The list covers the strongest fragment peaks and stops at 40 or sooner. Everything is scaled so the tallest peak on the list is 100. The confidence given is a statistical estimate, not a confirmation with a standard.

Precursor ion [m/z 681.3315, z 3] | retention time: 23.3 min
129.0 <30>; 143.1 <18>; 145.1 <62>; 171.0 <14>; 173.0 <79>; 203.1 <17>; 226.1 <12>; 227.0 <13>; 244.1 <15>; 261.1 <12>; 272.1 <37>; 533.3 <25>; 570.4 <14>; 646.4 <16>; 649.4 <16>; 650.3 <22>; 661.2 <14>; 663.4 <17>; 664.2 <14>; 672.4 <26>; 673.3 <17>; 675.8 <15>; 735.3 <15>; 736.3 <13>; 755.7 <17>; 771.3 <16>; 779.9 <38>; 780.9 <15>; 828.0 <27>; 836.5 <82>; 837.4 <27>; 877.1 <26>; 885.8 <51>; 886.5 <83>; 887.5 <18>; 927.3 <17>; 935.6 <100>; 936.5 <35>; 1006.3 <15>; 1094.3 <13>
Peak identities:
261.1 y2 +NK
533.3 y5 +GNT
661.2 y6 +Q
1006.3 y9 +GC[+57.0215]Q
779.9 y14++
885.8 y16++ +VI
935.6 y17++ +V
173.0 b2 +TA
272.1 b3 +V
735.3 b7
755.7 b14++
129.0 y1-H2O
877.1 y16-H2O++
145.1 a2
244.1 a3 or y2-NH3
836.5 y15++ or b8
Possible identities:
  TAVVIGH[+57.0215]TAEGC[+57.0215]QQGNTNK (prob. 65%)
  TAVVIGHTAE[+57.0215]GC[+57.0215]QQGNTNK (prob. 5%)
The site of the modification is ambiguous.
Neutral mass: 2040.973 Da

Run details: The biological source of the sample is Exaiptasia diaphana. Experimental condition: material: host tissue fraction (symbionts removed). Digestion protease: trypsin. MS instrument: Orbitrap Fusion Lumos | fragmentation: HCD. Fragments were measured at unit resolution, so match them within 0.5 m/z.